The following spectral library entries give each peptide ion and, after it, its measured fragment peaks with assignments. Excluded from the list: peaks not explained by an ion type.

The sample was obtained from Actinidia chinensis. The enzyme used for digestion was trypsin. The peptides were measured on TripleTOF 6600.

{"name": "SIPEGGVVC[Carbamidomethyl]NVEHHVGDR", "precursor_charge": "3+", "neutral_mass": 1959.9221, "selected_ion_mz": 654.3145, "msms": [
  {"moz": 173.130, "i": 7, "assignment": "a2"},
  {"moz": 201.123, "i": 3, "assignment": "b2"},
  {"moz": 214.119, "i": 1, "assignment": "internal-NV"},
  {"moz": 227.101, "i": 4, "assignment": "internal-PE"},
  {"moz": 347.163, "i": 3, "assignment": "y3"},
  {"moz": 661.300, "i": 2, "assignment": "y11++"},
  {"moz": 720.356, "i": 2, "assignment": "y6"},
  {"moz": 807.880, "i": 1, "assignment": "b15++"},
  {"moz": 832.386, "i": 4, "assignment": "y15++"},
  {"moz": 849.390, "i": 1, "assignment": "y7"},
  {"moz": 948.447, "i": 1, "assignment": "y8"},
  {"moz": 1062.518, "i": 2, "assignment": "y9"},
  {"moz": 1534.713, "i": 10, "assignment": "y14"},
  {"moz": 1760.811, "i": 100, "assignment": "y16"}
]}
Match probability: 0.99

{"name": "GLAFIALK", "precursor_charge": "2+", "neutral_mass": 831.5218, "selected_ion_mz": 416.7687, "msms": [
  {"moz": 143.119, "i": 32, "assignment": "a2"},
  {"moz": 147.112, "i": 1, "assignment": "y1"},
  {"moz": 171.114, "i": 23, "assignment": "b2"},
  {"moz": 242.153, "i": 6, "assignment": "b3"},
  {"moz": 260.198, "i": 1, "assignment": "y2"},
  {"moz": 331.234, "i": 3, "assignment": "y3"},
  {"moz": 332.198, "i": 1, "assignment": "internal-LAF"},
  {"moz": 389.224, "i": 2, "assignment": "b4"},
  {"moz": 444.320, "i": 6, "assignment": "y4"},
  {"moz": 573.336, "i": 1, "assignment": "b6"},
  {"moz": 591.387, "i": 26, "assignment": "y5"},
  {"moz": 662.428, "i": 100, "assignment": "y6"},
  {"moz": 832.537, "i": 2, "assignment": "precursor"}
]}
Match probability: 0.99

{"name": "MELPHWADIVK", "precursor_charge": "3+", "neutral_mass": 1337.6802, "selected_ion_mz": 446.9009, "msms": [
  {"moz": 104.054, "i": 34, "assignment": "imm. M"},
  {"moz": 147.117, "i": 9, "assignment": "y1"},
  {"moz": 159.092, "i": 4, "assignment": "imm. W"},
  {"moz": 233.097, "i": 20, "assignment": "a2"},
  {"moz": 261.094, "i": 34, "assignment": "b2"},
  {"moz": 434.743, "i": 22, "assignment": "y7++"},
  {"moz": 441.237, "i": 8, "assignment": "precursor-NH3+++"},
  {"moz": 539.813, "i": 41, "assignment": "y9++"},
  {"moz": 545.330, "i": 10, "assignment": "y5"},
  {"moz": 595.331, "i": 32, "assignment": "y10-H2O++"},
  {"moz": 604.331, "i": 100, "assignment": "y10++"},
  {"moz": 608.298, "i": 5, "assignment": "b5"},
  {"moz": 731.408, "i": 21, "assignment": "y6"},
  {"moz": 868.475, "i": 11, "assignment": "y7"},
  {"moz": 965.527, "i": 71, "assignment": "y8"},
  {"moz": 980.430, "i": 5, "assignment": "b8"},
  {"moz": 1093.537, "i": 8, "assignment": "b9"}
]}
Match probability: 0.99